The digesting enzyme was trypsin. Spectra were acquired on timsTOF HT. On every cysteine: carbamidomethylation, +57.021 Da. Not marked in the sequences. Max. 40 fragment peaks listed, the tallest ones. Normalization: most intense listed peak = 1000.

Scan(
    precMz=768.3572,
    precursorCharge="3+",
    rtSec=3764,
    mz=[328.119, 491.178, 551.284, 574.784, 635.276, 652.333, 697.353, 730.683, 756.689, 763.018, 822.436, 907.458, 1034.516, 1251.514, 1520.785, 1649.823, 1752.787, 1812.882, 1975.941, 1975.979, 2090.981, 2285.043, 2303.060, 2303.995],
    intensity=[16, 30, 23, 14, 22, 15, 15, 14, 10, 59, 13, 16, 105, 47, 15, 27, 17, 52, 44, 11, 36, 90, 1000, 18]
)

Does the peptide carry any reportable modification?
No reportable modification.

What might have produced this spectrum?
{"DPDYYEKPFNPDGITPGSYK": "99%"}

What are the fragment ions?
- 551.284: y5
- 652.333: y6
- 822.436: y8
- 1034.516: y10
- 574.784: y11(2+)
- 1520.785: y14
- 1649.823: y15
- 1812.882: y16
- 1975.941: y17
- 2090.981: y18
- 328.119: b3
- 491.178: b4
- 635.276: b10(2+)
- 1752.787: b15
- 2303.060: prec

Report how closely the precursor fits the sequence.
The calculated m/z comes out at 768.3549, for an error of +2.9 ppm.

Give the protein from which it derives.
Uncharacterized protein (A0A6M4B9T0, Pseudomonas phage), residues 192 to 211.

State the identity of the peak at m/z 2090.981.
The signal at m/z 2090.981 is annotated y18: the last 18 residues (DYYEKPFNPDGITPGSYK), charge 1+.

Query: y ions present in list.
y5, y6, y8, y10, y11, y14, y15, y16, y17 and y18.